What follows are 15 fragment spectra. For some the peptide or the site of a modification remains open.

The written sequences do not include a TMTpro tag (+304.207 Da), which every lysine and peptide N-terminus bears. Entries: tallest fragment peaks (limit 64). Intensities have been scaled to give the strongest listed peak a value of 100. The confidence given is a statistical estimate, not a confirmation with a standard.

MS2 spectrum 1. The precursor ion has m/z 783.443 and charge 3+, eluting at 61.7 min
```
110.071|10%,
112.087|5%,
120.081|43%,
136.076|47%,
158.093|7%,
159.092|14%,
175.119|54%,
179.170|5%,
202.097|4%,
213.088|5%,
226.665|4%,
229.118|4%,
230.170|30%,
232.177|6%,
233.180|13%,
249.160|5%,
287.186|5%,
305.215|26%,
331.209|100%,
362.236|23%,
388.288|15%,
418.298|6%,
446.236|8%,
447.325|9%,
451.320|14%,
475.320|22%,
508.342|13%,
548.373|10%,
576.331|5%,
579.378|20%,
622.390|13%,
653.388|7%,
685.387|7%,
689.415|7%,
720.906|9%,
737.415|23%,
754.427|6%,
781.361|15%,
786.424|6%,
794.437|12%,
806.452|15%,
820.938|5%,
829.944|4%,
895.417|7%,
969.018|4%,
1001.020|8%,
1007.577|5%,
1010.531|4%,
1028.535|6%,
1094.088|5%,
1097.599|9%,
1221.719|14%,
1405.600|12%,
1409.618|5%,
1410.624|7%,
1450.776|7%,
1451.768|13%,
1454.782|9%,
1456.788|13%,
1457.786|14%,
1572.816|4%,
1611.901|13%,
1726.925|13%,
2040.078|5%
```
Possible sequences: {"GIFN(+0.98)GFSVTLKEDGVR": "99%"}
Molecular formula: C94[13C]14H172N22[15N]4O31
Share of listed intensity explained: 49%
Organism: Homo sapiens
Peaks accounted for:
112.087 immonium R-NH3
120.081 immonium F
158.093 y(1)-NH3
175.119 y(1)
305.215 intact tag
331.209 y(3)
362.236 b(1)
446.236 y(4)
447.325 a(2)
475.320 b(2)
622.390 b(3)
737.415 b(4)
794.437 b(5)
806.452 y(12) 2+
1007.577 y(6)
1010.531 b(7)-H2O
1028.535 b(7)
1221.719 y(8)
1611.901 y(12)
1726.925 y(13)

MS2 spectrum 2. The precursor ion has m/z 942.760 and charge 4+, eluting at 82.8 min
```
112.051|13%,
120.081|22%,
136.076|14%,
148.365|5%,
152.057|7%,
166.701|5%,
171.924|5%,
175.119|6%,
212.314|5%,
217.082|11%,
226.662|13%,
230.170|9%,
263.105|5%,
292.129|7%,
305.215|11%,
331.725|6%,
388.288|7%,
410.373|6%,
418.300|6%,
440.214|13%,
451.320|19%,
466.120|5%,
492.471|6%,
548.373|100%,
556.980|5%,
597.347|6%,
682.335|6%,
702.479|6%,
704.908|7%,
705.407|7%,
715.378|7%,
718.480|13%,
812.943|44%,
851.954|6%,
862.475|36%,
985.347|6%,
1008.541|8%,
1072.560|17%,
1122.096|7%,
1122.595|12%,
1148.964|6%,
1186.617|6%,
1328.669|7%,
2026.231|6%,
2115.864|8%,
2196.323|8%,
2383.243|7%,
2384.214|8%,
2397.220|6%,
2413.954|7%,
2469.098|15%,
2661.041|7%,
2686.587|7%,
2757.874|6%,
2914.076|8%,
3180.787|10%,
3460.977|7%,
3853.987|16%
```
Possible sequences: {"NSQLDKNSEVYQEVQAMFDTLGIPK isolated at M+1": "85%"}
Molecular formula: C148[13C]21H271N35[15N]6O52S
Share of listed intensity explained: 46%
Organism: Homo sapiens
Peaks accounted for:
120.081 immonium F
136.076 immonium Y
217.082 int. SE
263.105 int. FD
292.129 int. YQ
305.215 intact tag
451.320 y(1)
548.373 y(2)
704.908 b(7) 2+
705.407 b(7) 2+ M+1
718.480 y(4)
812.943 b(9) 2+
1072.560 b(13) 2+
1122.096 b(14) 2+
1122.595 b(14) 2+ M+1

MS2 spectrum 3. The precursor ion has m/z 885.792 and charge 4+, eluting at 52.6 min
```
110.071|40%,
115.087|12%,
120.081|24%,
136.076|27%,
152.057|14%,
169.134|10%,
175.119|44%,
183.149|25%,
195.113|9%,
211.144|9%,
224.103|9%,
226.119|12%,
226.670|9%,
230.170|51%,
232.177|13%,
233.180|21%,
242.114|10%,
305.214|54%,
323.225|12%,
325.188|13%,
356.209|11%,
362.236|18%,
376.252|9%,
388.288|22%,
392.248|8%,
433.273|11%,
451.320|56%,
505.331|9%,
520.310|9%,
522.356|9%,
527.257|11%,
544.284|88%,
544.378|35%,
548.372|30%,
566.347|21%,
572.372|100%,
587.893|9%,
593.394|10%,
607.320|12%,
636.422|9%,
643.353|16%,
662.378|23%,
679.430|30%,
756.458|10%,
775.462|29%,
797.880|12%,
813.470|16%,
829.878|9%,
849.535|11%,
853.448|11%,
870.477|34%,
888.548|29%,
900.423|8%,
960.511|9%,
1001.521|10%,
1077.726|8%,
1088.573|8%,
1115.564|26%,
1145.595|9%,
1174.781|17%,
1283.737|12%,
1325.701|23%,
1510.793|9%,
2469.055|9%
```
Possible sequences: {"QTGAILPPSPKVEIMPPPPKPK isolated at M+1": "90%"}
Molecular formula: C140[13C]28H280N30[15N]8O40S
Share of listed intensity explained: 21%
Organism: Homo sapiens
Peaks accounted for:
305.214 intact tag
433.273 b(1)
451.320 y(1)
548.372 y(2)
587.893 y(5) 2+
636.422 y(6) 2+
662.378 b(4)
775.462 b(5)
888.548 b(6)
1077.726 y(4)
1174.781 y(5)

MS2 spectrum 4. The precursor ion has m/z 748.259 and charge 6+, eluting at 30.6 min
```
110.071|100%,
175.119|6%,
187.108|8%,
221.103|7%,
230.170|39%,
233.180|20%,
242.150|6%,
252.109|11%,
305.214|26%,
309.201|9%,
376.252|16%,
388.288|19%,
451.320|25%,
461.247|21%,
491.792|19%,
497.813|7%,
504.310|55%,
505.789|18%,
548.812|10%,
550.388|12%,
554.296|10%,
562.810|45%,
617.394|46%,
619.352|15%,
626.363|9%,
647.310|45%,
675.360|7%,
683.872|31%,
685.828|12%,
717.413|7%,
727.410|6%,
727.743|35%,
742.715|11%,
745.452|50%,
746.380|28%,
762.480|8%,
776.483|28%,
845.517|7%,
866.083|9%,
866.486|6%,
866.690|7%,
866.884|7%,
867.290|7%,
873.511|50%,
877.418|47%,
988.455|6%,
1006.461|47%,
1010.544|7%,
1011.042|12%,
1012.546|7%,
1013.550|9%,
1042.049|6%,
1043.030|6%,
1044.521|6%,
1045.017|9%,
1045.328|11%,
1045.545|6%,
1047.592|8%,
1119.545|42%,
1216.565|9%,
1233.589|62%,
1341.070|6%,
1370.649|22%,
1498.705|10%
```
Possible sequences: {"AQLQLLQKQLDEQLSKQPVGNQEM(+15.99)ENLK isolated at M+1": "25%", "AQLQLLQKQLDEQLSKQPVGN(+0.98)QEM(+15.99)ENLK": "10%", "AQLQLLQKQLDEQLSKQPVGNQEM(+15.99)EN(+0.98)LK": "5%"}
Deamidation and a 13C precursor both add about 1 Da.
Peaks accounted for, assuming the first:
305.214 intact tag
376.252 b(1)
451.320 y(1)
504.310 b(2)
617.394 b(3)
745.452 b(4)

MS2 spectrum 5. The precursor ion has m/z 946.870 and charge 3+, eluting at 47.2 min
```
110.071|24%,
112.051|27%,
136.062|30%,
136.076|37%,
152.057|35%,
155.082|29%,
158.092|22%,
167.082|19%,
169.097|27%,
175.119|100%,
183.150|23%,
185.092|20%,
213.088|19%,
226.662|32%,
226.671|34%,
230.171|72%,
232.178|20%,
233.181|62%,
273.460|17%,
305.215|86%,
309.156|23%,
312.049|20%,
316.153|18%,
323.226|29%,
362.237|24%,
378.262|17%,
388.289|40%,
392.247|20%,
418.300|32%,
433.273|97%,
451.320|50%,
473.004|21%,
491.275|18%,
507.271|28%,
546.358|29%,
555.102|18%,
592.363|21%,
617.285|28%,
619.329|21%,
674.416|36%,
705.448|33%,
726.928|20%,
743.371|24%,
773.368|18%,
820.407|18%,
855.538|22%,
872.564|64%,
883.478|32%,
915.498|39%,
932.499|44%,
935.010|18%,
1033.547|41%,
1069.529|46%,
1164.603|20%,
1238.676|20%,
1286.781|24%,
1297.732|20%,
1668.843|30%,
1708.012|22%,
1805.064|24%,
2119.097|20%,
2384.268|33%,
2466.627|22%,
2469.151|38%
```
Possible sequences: {"QLQEETPPGGPLTEALPPARK isolated at M+1": "90%"}
Molecular formula: C114[13C]14H211N29[15N]4O38
Share of listed intensity explained: 28%
Organism: Homo sapiens
Peaks accounted for:
305.215 intact tag
309.156 int. PPGG
433.273 b(1)
451.320 y(1)
546.358 b(2)
674.416 b(3)
855.538 y(5)-NH3
872.564 y(5)
932.499 b(5)
1033.547 b(6)
1286.781 y(9)
1708.012 y(14)
1805.064 y(15)

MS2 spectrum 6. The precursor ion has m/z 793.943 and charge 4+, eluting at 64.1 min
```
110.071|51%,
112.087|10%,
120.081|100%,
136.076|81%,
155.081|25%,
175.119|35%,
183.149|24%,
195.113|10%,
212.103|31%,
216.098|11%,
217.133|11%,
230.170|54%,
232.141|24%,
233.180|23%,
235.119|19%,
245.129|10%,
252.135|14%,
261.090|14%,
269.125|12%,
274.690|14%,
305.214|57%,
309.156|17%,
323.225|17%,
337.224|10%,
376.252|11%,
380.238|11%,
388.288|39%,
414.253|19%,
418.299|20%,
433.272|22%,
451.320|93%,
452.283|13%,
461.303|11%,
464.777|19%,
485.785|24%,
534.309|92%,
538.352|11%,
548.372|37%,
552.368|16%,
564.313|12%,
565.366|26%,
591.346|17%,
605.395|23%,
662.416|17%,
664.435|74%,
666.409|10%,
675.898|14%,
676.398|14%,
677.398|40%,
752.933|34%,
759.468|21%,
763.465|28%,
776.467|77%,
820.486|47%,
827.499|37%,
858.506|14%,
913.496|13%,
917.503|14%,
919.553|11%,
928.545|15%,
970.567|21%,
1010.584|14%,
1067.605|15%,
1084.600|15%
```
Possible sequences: {"QMLVPHGLLGPGPIAN(+0.98)GFPPGGPGGPK isolated at M+1": "85%", "QMLVPHGLLGPGPIANGFPPGGPGGPK isolated at M+2": "5%"}
Deamidation and a 13C precursor both add about 1 Da.
Molecular formula: C134[13C]14H233N33[15N]4O37S
Share of listed intensity explained: 50%
Organism: Homo sapiens
Peaks accounted for, assuming the first:
110.071 immonium H
120.081 immonium F
155.081 int. GP
195.113 int. PP
212.103 int. GPG
217.133 int. FP-CO
235.119 int. PH
245.129 int. FP
252.135 int. PGP
269.125 int. GGPG
274.690 y(2) 2+
305.214 intact tag
309.156 int. GPGP
380.238 y(5) 2+
433.272 b(1)
451.320 y(1)
485.785 y(8) 2+
548.372 y(2)
564.313 b(2)
605.395 y(3)
662.416 y(4)
675.898 b(10) 2+
676.398 b(10) 2+ M+1
677.398 b(3)
752.933 b(12) 2+
759.468 y(5)
776.467 b(4)
970.567 y(8)
1010.584 b(6)
1067.605 b(7)

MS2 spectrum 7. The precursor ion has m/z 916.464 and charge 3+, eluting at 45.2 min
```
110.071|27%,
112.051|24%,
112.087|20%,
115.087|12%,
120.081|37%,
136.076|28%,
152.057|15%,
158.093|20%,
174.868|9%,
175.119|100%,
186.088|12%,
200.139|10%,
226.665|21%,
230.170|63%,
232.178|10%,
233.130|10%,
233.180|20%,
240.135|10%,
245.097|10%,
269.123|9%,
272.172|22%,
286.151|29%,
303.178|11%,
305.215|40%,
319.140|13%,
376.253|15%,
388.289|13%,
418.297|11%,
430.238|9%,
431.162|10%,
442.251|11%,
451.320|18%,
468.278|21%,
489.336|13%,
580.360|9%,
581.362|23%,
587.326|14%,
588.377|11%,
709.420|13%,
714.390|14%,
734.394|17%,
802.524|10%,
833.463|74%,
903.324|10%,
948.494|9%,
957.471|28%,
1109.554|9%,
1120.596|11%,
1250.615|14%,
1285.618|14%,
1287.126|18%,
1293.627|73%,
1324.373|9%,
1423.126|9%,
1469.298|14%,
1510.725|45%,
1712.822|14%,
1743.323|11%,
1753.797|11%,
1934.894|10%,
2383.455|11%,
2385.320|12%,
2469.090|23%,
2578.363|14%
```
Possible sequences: {"YLQEQNRPYSSQDVFGNLQR isolated at M+1": "95%"}
Molecular formula: C114[13C]7H185N33[15N]2O38
Share of listed intensity explained: 44%
Organism: Homo sapiens
Peaks accounted for:
112.087 immonium R-NH3
120.081 immonium F
136.076 immonium Y
158.093 y(1)-NH3
175.119 y(1)
286.151 y(2)-NH3
303.178 y(2)
305.215 intact tag
319.140 int. FGN
468.278 b(1)
581.362 b(2)
587.326 y(5)
709.420 b(3)
734.394 y(6)
833.463 y(7)
948.494 y(8)
957.471 b(13) 2+
1250.615 y(11)
1510.725 y(13)

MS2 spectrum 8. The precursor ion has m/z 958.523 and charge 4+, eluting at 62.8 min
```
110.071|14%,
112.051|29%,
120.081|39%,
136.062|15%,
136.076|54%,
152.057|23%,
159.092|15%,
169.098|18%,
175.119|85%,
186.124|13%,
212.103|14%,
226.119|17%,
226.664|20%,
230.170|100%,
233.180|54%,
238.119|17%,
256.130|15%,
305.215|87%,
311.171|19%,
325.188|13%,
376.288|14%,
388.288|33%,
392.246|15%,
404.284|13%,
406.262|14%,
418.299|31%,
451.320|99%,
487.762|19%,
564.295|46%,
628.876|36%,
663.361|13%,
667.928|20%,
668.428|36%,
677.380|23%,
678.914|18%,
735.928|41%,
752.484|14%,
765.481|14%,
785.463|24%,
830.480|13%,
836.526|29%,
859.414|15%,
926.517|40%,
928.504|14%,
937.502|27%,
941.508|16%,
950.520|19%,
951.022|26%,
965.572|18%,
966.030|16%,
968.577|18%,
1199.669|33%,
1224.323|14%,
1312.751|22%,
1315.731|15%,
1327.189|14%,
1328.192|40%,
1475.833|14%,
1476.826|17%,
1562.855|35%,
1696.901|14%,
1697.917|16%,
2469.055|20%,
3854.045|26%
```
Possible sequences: {"SGDIFKVDVGGSEPASLSYLSFEGATKR isolated at M+1": "99%"}
Molecular formula: C153[13C]21H276N36[15N]6O53
Share of listed intensity explained: 42%
Organism: Homo sapiens
Peaks accounted for:
120.081 immonium F
136.076 immonium Y
175.119 y(1)
238.119 int. PAS-H2O
256.130 int. PAS
305.215 intact tag
392.246 b(1)
564.295 b(3)
628.876 b(6) 2+
677.380 b(4)
735.928 b(8) 2+
785.463 b(9) 2+
836.526 y(5)
941.508 b(13)-H2O 2+
950.520 b(13) 2+
951.022 b(13) 2+ M+1
965.572 y(6)
966.030 y(15) 2+
1199.669 y(8)
1312.751 y(9)
1475.833 y(10)
1476.826 y(10) M+1
1562.855 y(11)

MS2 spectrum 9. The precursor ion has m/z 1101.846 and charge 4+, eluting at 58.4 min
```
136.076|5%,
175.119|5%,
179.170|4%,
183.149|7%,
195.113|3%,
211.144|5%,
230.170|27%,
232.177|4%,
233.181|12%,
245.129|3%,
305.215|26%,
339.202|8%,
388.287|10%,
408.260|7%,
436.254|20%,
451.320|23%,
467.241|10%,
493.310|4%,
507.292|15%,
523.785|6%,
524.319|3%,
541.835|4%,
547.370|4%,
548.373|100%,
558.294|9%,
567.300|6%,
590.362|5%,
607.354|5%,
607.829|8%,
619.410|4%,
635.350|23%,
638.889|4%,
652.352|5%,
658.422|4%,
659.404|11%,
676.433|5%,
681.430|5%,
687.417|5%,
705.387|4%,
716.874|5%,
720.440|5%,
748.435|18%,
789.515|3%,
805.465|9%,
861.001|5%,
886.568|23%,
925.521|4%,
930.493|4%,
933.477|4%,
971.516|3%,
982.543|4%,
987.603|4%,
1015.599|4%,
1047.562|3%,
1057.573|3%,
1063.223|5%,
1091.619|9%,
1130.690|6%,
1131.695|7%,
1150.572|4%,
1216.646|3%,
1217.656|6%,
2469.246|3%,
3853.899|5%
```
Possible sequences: {"MAQLGPISDAKENPYGEDDNKSPFPLQPK isolated at M+1": "85%", "MAQLGPISDAKENPYGEDDN(+0.98)KSPFPLQPK": "15%"}
Deamidation and a 13C precursor both add about 1 Da.
Molecular formula: C172[13C]28H316N40[15N]8O59S
Share of listed intensity explained: 63%
Organism: Homo sapiens
Peaks accounted for, assuming the first:
136.076 immonium Y
183.149 int. PI-CO
211.144 int. PI
245.129 int. PF
305.215 intact tag
339.202 int. PLQ
408.260 a(1)
436.254 b(1)
451.320 y(1)
507.292 b(2)
548.373 y(2)
607.354 a(3)
635.350 b(3)
658.422 y(3)-H2O
659.404 y(3)-NH3
676.433 y(3)
720.440 a(4)
748.435 b(4)
789.515 y(4)
861.001 b(11) 2+
886.568 y(5)
925.521 b(12) 2+
982.543 b(13) 2+
987.603 a(7)
1015.599 b(7)
1130.690 y(7)
1131.695 y(7) M+1
1217.656 b(9)

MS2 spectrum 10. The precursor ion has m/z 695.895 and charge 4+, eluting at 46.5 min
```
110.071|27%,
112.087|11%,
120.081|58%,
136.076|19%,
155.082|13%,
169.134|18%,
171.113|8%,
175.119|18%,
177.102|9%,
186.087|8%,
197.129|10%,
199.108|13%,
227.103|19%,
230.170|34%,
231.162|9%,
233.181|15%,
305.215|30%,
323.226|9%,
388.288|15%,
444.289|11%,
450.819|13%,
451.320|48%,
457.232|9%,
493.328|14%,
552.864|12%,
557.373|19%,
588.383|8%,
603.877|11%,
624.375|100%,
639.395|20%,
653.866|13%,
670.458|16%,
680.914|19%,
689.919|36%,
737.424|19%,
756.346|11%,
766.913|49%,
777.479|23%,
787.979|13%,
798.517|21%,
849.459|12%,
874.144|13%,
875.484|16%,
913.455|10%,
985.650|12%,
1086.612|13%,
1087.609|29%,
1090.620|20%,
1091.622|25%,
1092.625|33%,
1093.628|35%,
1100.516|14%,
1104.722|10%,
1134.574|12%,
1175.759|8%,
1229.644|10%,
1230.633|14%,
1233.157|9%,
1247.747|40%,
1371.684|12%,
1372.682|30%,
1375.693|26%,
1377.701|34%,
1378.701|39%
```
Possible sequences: {"RILAGLGFDPEMQNRPTQK isolated at M+1": "90%"}
Molecular formula: C110[13C]14H205N31[15N]4O34S
Share of listed intensity explained: 38%
Organism: Homo sapiens
Peaks accounted for:
112.087 immonium R-NH3
120.081 immonium F
231.162 b(1) 2+
305.215 intact tag
451.320 y(1)
493.328 b(7) 2+
557.373 b(2)-NH3
624.375 b(9) 2+
653.866 y(8) 2+
670.458 b(3)-NH3
737.424 b(11) 2+
756.346 int. PEMQNR
766.913 y(10) 2+
777.479 y(4)
798.517 b(5)-NH3
985.650 b(7)
1247.747 b(9)

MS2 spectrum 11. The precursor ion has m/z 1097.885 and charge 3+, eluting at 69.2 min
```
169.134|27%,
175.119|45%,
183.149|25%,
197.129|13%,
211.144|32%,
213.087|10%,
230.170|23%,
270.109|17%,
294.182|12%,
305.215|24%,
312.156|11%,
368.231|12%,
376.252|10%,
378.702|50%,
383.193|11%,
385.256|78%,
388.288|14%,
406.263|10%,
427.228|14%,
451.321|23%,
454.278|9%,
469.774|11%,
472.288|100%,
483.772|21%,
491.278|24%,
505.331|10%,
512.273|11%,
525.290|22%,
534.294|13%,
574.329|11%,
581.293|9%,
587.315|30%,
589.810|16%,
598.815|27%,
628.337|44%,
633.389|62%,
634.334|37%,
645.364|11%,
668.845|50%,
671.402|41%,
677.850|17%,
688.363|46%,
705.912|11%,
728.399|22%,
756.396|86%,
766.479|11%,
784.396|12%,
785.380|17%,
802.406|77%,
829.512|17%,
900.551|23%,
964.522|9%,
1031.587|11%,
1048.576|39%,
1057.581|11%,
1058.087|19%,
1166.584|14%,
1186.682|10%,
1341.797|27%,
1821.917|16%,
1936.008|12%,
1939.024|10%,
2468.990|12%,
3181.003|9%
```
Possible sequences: {"TVQPVAMGPDGLPVDASSVSN(+0.98)NYIQTLGR": "85%"}
Molecular formula: C136[13C]7H232N36[15N]2O48S
Share of listed intensity explained: 16%
Organism: Homo sapiens
Peaks accounted for:
175.119 y(1)
305.215 intact tag
406.263 b(1)
505.331 b(2)
574.329 y(5)
633.389 b(3)
829.512 b(5)
900.551 b(6)
964.522 y(8)
1031.587 b(7)
1166.584 y(10)
1821.917 y(17)

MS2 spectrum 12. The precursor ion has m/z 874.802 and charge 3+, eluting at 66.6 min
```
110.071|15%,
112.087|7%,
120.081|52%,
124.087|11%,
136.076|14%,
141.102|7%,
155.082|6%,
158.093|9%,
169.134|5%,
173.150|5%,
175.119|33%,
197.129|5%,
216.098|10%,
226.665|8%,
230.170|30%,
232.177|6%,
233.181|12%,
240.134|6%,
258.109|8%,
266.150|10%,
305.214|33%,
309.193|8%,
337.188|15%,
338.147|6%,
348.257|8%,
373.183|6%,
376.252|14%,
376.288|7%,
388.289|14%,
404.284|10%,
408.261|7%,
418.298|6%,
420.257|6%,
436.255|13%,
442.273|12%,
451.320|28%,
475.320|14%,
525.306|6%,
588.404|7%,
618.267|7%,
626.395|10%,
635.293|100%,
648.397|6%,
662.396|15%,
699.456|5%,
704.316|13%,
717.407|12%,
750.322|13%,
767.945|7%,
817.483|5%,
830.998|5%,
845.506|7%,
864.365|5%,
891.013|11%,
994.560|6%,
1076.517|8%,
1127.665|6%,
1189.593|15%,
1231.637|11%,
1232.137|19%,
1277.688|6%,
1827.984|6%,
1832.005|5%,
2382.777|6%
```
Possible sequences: {"AVLQEFGRIDILVNN(+0.98)GGMSQR": "99%"}
Molecular formula: C107[13C]7H189N31[15N]2O35S
Share of listed intensity explained: 45%
Organism: Homo sapiens
Peaks accounted for:
112.087 immonium R-NH3
120.081 immonium F
158.093 y(1)-NH3
175.119 y(1)
305.214 intact tag
348.257 a(1)
373.183 y(3)-NH3
376.252 b(1)
475.320 b(2)
588.404 b(3)
618.267 y(6)-NH3
635.293 y(6)
717.407 b(10) 2+
750.322 y(7)
845.506 b(5)
864.365 y(8)
994.560 b(15) 2+
1076.517 y(10)
1189.593 y(11)

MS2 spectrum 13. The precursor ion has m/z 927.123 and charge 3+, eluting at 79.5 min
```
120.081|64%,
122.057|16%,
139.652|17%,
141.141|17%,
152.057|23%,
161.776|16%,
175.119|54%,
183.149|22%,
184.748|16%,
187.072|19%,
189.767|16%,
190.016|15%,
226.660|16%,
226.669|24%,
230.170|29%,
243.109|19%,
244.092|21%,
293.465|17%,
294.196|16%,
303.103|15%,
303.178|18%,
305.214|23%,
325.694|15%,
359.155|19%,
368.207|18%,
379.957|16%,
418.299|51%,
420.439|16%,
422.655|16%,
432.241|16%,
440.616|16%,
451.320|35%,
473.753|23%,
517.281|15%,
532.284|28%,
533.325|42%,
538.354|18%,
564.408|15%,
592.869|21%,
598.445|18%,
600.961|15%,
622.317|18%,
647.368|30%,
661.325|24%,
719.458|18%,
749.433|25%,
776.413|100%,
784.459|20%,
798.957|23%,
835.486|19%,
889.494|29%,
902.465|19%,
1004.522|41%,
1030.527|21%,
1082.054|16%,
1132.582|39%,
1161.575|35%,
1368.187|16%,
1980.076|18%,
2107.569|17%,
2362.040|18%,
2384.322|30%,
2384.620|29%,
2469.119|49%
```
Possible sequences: {"IN(+0.98)NEIDQLMNQMQQIETQQR": "98%"}
Molecular formula: C108[13C]7H192N32[15N]2O41S2
Share of listed intensity explained: 37%
Organism: Homo sapiens
Peaks accounted for:
175.119 y(1)
303.178 y(2)
305.214 intact tag
359.155 int. ETQ
418.299 b(1)
532.284 y(4)
533.325 b(2)
647.368 b(3)
661.325 y(5)
776.413 b(4)
889.494 b(5)
902.465 y(7)
1004.522 b(6)
1030.527 y(8)
1132.582 b(7)
1161.575 y(9)

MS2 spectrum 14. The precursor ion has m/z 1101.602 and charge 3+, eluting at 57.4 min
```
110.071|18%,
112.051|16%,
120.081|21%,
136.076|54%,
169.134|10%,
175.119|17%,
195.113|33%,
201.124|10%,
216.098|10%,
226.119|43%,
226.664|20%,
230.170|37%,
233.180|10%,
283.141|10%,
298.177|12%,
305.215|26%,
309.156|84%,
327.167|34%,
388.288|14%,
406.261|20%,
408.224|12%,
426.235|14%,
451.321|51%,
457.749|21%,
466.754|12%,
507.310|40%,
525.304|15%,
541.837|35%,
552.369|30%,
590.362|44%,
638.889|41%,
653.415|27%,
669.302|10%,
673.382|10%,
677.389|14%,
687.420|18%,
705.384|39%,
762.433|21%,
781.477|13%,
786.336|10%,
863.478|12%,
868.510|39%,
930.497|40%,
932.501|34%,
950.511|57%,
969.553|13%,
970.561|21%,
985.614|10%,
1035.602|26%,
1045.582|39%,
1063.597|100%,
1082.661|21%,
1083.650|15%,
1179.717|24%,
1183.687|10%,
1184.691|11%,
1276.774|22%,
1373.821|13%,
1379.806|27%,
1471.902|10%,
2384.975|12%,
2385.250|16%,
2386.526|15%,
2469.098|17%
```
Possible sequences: {"TTPSATSLPQTVVM(+15.99)TSPVTLTSQTTK isolated at M+1": "90%", "TTPSATSLPQ(+0.98)TVVM(+15.99)TSPVTLTSQTTK": "5%"}
Deamidation and a 13C precursor both add about 1 Da.
Molecular formula: C130[13C]14H247N31[15N]4O49S
Share of listed intensity explained: 50%
Organism: Homo sapiens
Peaks accounted for, assuming the first:
298.177 int. SLP
305.215 intact tag
309.156 int. PQT-H2O
327.167 int. PQT
406.261 b(1)
426.235 int. SLPQ
451.321 y(1)
507.310 b(2)
525.304 int. PQTVV
552.369 y(2)
653.415 y(3)
673.382 b(4)-H2O
762.433 b(5)
781.477 y(4)
863.478 b(6)
868.510 y(5)
932.501 b(7)-H2O
950.511 b(7)
969.553 y(6)
970.561 y(6) M+1
1035.602 a(8)
1045.582 b(8)-H2O
1063.597 b(8)
1183.687 y(8)
1184.691 y(8) M+1
1379.806 y(10)

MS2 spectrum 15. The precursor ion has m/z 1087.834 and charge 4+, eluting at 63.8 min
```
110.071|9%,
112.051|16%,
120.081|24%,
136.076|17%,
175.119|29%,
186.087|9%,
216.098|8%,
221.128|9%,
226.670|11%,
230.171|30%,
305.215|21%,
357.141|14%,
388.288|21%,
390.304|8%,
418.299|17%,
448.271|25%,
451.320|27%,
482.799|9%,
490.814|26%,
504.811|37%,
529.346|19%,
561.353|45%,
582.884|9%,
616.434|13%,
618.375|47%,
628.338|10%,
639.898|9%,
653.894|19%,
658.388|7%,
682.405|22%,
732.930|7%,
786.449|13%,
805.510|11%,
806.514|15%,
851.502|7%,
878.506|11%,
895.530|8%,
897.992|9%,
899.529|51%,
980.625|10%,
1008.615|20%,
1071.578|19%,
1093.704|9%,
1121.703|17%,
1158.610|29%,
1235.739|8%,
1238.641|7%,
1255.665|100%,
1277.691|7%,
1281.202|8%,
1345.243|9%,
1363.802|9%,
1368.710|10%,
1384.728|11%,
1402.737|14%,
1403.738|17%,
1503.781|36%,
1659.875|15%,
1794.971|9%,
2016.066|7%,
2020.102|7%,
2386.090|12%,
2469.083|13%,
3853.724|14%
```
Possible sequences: {"RVYATILNAGTNTDGFKEQGVTFPSGDIQEQLIR isolated at M+1": "60%", "RVYATILNAGTNTDGFKEQ(+0.98)GVTFPSGDIQEQLIR": "30%", "RVYATILNAGTN(+0.98)TDGFKEQGVTFPSGDIQEQLIR": "5%"}
Deamidation and a 13C precursor both add about 1 Da.
Organism: Homo sapiens
Peaks accounted for, assuming the first:
120.081 immonium F
136.076 immonium Y
175.119 y(1)
186.087 int. NA
216.098 int. TN
305.215 intact tag
357.141 int. PSGD
448.271 b(5) 2+
504.811 b(6) 2+
529.346 y(4)
561.353 b(7) 2+
618.375 b(8) 2+
628.338 y(11) 2+
653.894 b(9) 2+
658.388 y(5)
682.405 b(10) 2+
732.930 b(11) 2+
786.449 y(6)
878.506 b(5)-NH3
895.530 b(5)
897.992 b(14) 2+
899.529 y(7)
980.625 a(6)
1008.615 b(6)
1071.578 y(9)
1093.704 a(7)
1121.703 b(7)
1158.610 y(10)
1235.739 b(8)
1238.641 y(11)-NH3
1255.665 y(11)
1363.802 b(10)
1384.728 y(12)-H2O
1402.737 y(12)
1403.738 y(12) M+1
1503.781 y(13)
1659.875 y(15)
1794.971 b(14)

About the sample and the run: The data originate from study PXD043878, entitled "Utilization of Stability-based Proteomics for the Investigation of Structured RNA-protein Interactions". Organism(s): Homo sapiens. Conditions of this sample: strain: LNCaP; material: nuclear lysate. Proteins were subjected to digestion with trypsin. Fragment spectra were generated by HCD and measured on Orbitrap Exploris 480.